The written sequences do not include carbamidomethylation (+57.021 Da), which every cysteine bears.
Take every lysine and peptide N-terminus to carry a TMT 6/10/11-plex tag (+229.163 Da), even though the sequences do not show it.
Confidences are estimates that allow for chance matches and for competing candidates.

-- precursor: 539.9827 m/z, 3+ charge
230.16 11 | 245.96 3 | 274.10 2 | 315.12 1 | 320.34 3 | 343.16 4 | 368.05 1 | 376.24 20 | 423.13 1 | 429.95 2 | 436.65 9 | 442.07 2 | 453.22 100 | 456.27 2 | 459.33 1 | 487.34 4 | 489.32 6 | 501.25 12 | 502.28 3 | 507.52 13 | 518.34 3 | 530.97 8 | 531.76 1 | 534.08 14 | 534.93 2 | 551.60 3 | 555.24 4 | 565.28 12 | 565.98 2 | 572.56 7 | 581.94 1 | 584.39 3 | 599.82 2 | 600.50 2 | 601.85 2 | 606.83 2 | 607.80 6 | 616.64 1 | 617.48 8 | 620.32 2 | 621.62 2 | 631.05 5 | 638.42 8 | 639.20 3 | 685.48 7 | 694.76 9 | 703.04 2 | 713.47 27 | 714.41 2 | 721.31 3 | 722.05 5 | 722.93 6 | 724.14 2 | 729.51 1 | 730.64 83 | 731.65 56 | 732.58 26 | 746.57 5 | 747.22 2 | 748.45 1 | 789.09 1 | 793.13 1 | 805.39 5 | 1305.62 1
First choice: ILQEHEQIK, carrying a sodium ion in place of a proton (+21.982 Da) at an undetermined site
Conf.: 0.90
Explained peaks:
- 376.24: y(1)
- 489.32: y(2)
- 617.48: y(3)
- 746.57: y(4)
- 638.42: y(8) 2+
- 343.16: b(1)
- 456.27: b(2)
- 584.39: b(3)
- 436.65: b(5) 2+
- 501.25: b(6) 2+
- 565.28: b(7) 2+
- 534.08: precursor-H2O 3+

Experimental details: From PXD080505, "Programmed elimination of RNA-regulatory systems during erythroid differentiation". The study's record names Homo sapiens and Mus musculus. Sample details: material: sorted blood reticulocytes; method: TMT multiplexed, SPS-MS3 with FAIMS; fraction: BPRP fraction 05. The protease here was trypsin. Fragmentation: CID. Expect fragment mass errors of up to 0.5 m/z.